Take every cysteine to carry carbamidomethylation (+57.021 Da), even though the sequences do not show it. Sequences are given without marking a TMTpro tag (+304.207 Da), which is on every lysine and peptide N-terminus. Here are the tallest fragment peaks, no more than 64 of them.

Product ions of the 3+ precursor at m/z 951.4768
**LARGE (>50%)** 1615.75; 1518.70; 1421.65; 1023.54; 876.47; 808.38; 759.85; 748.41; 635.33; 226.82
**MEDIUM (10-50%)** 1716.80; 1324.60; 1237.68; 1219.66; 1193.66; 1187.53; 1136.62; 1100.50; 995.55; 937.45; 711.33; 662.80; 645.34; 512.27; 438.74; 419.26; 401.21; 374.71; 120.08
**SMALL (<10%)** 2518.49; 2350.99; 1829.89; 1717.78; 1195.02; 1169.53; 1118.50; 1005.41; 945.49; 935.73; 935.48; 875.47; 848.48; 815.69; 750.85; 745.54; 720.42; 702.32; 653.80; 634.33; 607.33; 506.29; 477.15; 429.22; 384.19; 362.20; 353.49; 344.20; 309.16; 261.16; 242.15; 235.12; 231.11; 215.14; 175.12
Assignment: NSEIQFLTPPPHSYYEMIPER
Match confidence: favoured, 75%
Other candidates: NSEIQFLTPPPHSYYEMLPER (outside chance, 20%)
Observed mass: 2851.409 Da
Interpreted peaks, taking the likeliest candidate: {"120.08": "imm(F)", "175.12": "y1", "215.14": "internal LT", "235.12": "internal PH", "242.15": "internal IQ", "261.16": "internal FL", "344.20": "internal FLT-H2O", "362.20": "internal FLT", "384.19": "y3-NH3", "401.21": "y3", "419.26": "b1", "429.22": "internal PPPH", "506.29": "b2", "607.33": "a3", "635.33": "b3", "645.34": "y5", "653.80": "y10-H2O²⁺", "662.80": "y10²⁺", "702.32": "y11-H2O²⁺", "711.33": "y11²⁺", "720.42": "a4", "748.41": "b4", "750.85": "y12-H2O²⁺", "759.85": "y12²⁺", "808.38": "y13²⁺", "848.48": "a5", "876.47": "b5", "937.45": "y7", "995.55": "a6", "1023.54": "b6", "1100.50": "y8", "1136.62": "b7", "1169.53": "y9-H2O", "1187.53": "y9", "1219.66": "b8-H2O", "1237.68": "b8", "1324.60": "y10", "1421.65": "y11", "1518.70": "y12", "1615.75": "y13", "1716.80": "y14", "1829.89": "y15"}

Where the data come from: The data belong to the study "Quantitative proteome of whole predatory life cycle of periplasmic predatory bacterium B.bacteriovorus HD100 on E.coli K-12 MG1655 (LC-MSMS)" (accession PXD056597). The sample derives from Bdellovibrio bacteriovorus HD100. Recorded for this sample: strain: HD100 and K-12 MG1655; material: cell pellet; genotype: wild type; medium: Ca/HEPES buffer. The digestion used trypsin. Which instrument? Orbitrap Fusion Lumos.